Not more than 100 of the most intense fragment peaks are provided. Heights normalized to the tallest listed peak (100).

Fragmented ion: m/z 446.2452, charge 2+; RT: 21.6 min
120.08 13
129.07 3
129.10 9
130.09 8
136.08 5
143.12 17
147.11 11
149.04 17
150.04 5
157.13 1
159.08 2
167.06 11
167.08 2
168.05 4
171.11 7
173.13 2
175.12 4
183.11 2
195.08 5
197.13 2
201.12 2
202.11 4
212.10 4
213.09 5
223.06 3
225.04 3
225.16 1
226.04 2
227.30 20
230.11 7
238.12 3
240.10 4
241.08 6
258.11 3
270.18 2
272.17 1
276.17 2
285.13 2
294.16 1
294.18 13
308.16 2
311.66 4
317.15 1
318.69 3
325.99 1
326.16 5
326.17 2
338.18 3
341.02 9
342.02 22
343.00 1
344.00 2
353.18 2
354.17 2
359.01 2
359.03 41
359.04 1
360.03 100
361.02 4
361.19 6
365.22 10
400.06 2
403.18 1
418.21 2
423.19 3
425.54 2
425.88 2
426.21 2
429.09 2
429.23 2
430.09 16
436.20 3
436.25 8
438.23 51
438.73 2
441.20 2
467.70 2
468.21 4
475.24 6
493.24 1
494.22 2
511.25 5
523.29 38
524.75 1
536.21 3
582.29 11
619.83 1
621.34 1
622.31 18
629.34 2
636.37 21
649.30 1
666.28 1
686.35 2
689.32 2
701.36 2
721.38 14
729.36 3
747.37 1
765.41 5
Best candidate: GIVFHYR
Assignment confidence: 90%
Modifications: none
Chemical formula: C43H62N12O9
Theoretical neutral mass: 890.4763 Da
Error: -0.5 ppm
Bond coverage: 5 of 6
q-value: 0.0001
Residues whose order the peaks leave open: G1-I2
Annotated peaks: y1 at 175.12; y2 at 338.18; y3 at 475.24; y4 at 622.31; y4^2+ at 311.66; y5 at 721.38; y5^2+ at 361.19; b2 at 171.11; b3 at 270.18; a2 at 143.12; immonium F at 120.08; immonium Y at 136.08
Further peaks fit a co-eluting peptide: QEISAAFK (2+), giving y1 at 147.11; b2 at 258.11; y2 at 294.18; y3 at 365.22; y4 at 436.25; y5 at 523.29; y6 at 636.37; b7 at 747.37; y7 at 765.41

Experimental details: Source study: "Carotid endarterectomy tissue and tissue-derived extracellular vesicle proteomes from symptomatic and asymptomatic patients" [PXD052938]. In terms of species, the sample is from Homo sapiens. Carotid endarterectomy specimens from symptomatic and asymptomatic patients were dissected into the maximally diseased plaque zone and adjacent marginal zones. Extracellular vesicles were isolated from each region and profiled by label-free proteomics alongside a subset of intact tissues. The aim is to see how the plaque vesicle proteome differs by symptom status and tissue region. The digesting enzyme was trypsin. The instrument in this experiment was Orbitrap Exploris 480; ions were fragmented by HCD.